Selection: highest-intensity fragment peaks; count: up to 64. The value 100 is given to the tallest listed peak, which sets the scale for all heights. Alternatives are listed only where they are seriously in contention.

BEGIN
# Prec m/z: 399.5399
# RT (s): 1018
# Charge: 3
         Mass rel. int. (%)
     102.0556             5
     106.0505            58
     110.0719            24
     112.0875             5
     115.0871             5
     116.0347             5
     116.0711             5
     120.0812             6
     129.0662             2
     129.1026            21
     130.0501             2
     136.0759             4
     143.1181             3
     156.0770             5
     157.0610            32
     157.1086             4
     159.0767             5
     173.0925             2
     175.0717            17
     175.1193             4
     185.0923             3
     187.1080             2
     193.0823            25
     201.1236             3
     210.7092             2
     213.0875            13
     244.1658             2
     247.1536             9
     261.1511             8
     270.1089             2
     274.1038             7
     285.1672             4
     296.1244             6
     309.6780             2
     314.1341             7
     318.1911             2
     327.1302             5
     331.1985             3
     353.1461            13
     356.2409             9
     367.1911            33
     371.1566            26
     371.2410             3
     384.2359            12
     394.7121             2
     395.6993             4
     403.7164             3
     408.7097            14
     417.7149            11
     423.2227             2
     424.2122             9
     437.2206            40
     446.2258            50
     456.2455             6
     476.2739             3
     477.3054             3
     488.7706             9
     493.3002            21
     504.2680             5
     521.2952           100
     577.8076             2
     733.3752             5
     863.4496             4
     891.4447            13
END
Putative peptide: RQVHPDTGISS (prob. 99%)
Mods: none
Chemical formula: C49H81N17O18
Precursor error: +2.8 ppm
Explained intensity: 73%
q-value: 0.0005
Precursor neutral mass: 1195.598 Da
Cleavage: one end was not made by the enzyme
Annotation: 521.30 is b(4); 106.05 is y(1); 446.23 is b(8)++; 437.22 is b(8)-H2O++; 367.19 is b(6)++; 371.16 is int(PDTG); 193.08 is y(2); 110.07 is imm H; 493.30 is a(4); 175.07 is y(2)-H2O; 408.71 is b(7)-H2O++; 891.44 is b(8); 213.09 is int(PD); 384.24 is b(3); 417.71 is b(7)++; 356.24 is a(3); 261.15 is b(4)++; 274.10 is int(DTG); 314.13 is int(PDT); 296.12 is int(PDT-H2O); 159.08 is int(TG); 733.38 is b(6); 112.09 is imm R-NH3; 504.27 is b(4)-NH3; 863.45 is a(8); 285.17 is b(2); 185.09 is int(PD-CO); 201.12 is int(IS); 309.68 is b(5)++

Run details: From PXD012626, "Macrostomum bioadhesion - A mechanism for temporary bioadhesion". The analysed material came from Macrostomum lignano. The sample: strain: DV1; material: tail tissue; extract: deglycosylated. Digestion enzyme: Lys-N. Mass spectrometer: Q Exactive. Fragmentation method: HCD.